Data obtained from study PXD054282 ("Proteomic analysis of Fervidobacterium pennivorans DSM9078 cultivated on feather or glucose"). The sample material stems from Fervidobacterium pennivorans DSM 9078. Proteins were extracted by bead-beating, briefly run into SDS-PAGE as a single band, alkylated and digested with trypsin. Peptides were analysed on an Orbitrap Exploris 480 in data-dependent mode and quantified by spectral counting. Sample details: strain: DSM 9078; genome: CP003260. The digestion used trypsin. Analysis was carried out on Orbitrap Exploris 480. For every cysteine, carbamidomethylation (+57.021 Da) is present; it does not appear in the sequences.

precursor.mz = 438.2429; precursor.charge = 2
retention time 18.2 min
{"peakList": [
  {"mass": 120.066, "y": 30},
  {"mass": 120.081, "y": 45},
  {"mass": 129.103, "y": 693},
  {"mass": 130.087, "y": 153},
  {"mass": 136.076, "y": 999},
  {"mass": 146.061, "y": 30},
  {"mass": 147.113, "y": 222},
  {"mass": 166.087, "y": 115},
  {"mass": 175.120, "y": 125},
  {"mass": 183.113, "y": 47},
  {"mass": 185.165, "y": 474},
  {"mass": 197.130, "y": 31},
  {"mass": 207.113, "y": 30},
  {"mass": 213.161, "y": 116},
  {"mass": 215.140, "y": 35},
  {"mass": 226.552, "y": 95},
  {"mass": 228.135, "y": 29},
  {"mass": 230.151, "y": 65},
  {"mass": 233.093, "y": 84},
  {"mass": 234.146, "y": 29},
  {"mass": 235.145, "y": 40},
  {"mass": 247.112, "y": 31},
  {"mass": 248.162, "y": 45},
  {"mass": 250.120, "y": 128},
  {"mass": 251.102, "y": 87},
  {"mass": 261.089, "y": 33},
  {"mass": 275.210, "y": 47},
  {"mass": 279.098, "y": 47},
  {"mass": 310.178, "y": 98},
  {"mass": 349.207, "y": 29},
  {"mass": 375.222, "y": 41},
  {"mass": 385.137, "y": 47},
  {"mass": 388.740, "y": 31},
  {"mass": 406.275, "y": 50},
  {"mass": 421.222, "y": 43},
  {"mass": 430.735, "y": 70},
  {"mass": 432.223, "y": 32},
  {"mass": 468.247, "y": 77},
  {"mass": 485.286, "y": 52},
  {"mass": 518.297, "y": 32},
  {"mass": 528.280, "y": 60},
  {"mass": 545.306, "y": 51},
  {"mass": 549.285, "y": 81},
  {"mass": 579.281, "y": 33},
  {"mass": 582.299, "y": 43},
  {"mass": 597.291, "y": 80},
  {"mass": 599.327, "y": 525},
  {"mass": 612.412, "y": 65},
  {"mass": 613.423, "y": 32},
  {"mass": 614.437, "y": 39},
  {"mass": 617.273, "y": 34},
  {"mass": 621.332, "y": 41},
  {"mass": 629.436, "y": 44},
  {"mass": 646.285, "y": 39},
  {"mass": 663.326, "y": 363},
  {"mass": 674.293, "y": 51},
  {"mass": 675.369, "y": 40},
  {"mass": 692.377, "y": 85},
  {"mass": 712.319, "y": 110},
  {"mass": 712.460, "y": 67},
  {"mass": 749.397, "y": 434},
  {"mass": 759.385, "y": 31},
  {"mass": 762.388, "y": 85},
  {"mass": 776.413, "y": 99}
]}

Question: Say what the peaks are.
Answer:
599.33 y5-CH4SO
185.17 a2
663.33 y5
175.12 y1
213.16 b2
776.41 y6
310.18 b3-NH3
549.29 y4
485.29 y4-CH4SO
421.22 y3
759.39 y6-NH3

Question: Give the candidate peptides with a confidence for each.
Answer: VLNQM(+15.99)VR
Conf.: confident, 99%